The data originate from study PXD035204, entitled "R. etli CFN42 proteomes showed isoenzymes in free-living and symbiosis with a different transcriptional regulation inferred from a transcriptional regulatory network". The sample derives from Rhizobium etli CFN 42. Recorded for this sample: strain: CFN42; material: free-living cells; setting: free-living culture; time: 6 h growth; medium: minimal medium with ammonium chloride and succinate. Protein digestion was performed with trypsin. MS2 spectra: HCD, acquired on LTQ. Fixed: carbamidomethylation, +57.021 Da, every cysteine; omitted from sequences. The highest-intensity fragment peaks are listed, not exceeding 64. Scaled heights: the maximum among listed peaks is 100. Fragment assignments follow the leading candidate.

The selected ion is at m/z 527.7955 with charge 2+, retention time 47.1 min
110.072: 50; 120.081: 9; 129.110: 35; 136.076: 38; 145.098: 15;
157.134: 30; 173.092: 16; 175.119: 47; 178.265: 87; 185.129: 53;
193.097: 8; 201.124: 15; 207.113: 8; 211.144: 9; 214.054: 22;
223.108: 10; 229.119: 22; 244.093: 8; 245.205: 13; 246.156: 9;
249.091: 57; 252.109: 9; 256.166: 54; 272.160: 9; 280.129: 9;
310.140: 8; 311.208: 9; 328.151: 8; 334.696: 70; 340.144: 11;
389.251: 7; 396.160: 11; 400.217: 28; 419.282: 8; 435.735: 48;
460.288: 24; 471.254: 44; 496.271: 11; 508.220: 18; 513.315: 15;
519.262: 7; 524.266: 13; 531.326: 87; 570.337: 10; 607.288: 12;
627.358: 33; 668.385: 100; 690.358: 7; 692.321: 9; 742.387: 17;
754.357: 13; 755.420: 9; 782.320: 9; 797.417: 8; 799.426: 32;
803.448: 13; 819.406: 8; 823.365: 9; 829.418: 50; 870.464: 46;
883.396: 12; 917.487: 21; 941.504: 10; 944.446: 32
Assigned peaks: y1+ (175.119); y3+ (389.251); y4+ (460.288); y5+ (531.326); y6+ (668.385); y6++ (334.696); y7+ (799.426); y7++ (400.217); y8+ (870.464); y8++ (435.735); y9+ (941.504); y9++ (471.254); b2+ (185.129); b3+ (256.166); b5+ (524.266); y5-H2O+ (513.315); a2+ (157.134); a5+ (496.271); int(AMH) (340.144); imm. H (110.072)
First choice: LAAMHAATIR (prob. 99%)
Modified residues: none | Elemental formula: C45H79N15O12S | Calculated mass: 1053.5753 Da | Explained intensity: 51% | Source protein: Zinc metallopeptidase protein (RHE_CH00019, Q2KE84) | Position in protein: 154-163 | Organism: Rhizobium etli | Neutral mass: 1053.576 Da | Order not shown by the fragments: T8-I9
Likely co-fragmented peptide: TAEFVGM(ox)ER (2+), giving b2+ (173.092); y4+ (508.220); y5+ (607.288); y6+ (754.357); y7+ (883.396)